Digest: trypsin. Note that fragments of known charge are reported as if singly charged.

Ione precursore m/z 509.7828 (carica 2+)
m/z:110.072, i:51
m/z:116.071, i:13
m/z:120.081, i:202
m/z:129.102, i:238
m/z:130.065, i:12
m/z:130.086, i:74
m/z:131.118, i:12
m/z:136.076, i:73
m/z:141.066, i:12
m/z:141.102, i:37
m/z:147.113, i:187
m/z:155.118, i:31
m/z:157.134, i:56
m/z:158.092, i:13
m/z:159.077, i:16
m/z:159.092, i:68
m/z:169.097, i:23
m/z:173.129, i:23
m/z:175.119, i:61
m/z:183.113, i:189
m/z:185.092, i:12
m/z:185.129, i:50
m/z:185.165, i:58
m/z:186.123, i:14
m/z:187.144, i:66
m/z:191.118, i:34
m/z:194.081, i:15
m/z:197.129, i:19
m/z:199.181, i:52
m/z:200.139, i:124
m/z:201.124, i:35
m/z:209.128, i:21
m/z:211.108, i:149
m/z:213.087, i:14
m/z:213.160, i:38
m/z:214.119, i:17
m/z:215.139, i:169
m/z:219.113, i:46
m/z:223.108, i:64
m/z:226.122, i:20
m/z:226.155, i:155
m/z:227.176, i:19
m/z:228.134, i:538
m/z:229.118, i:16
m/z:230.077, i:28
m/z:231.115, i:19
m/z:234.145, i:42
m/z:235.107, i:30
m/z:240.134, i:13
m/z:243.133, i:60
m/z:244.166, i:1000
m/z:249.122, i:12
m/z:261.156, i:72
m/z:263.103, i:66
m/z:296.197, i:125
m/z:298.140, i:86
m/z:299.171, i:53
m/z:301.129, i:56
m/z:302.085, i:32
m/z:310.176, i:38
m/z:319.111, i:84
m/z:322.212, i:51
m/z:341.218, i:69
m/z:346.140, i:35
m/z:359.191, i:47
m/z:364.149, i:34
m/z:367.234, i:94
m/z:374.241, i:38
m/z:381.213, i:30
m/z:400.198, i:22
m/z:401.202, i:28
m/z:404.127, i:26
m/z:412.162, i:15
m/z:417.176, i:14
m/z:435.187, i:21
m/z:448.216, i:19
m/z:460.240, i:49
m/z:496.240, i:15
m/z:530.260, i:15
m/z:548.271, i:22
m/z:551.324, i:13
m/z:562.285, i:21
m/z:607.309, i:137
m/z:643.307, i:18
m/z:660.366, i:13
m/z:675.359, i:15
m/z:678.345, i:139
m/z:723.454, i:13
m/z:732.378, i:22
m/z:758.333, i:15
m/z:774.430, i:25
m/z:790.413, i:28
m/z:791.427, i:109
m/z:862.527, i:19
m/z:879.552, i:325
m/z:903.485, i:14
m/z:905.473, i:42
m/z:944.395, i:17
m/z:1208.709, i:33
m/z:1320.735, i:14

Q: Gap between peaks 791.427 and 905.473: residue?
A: Peak-to-peak difference 114.046; matches asparagine (N), residue mass 114.043.

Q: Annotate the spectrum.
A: 120.081 is Imm-F; 129.102 is y1-H2O; 130.086 is y1-NH3; 147.113 is y1; 157.134 is internal LA-CO; 185.092 is internal DP-CO; 185.129 is internal LA; 191.118 is internal AF-CO; 200.139 is a2; 211.108 is b2-NH3; 213.087 is internal DP; 219.113 is internal AF; 226.155 is y2-H2O; 228.134 is b2; 244.166 is y2; 249.122 is internal FT; 299.171 is internal NLA; 341.218 is b3; 346.140 is internal FTD-H2O; 359.191 is y3; 364.149 is internal FTD; 435.187 is internal AFTD; 460.240 is y4; 607.309 is y5; 660.366 is b6; 678.345 is y6; 791.427 is y7; 905.473 is y8

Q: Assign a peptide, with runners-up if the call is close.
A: LNLAFTDPK [0.99]

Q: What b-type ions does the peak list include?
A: b2, b3 and b6.

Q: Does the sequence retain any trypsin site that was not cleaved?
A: The peptide contains none.

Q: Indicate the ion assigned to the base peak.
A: The ion at m/z 244.166 is y2, corresponding to the last 2 residues (PK), charge 1+.

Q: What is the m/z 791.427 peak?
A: For m/z 791.427, the assignment is y7: the last 7 residues (LAFTDPK), charge 1+.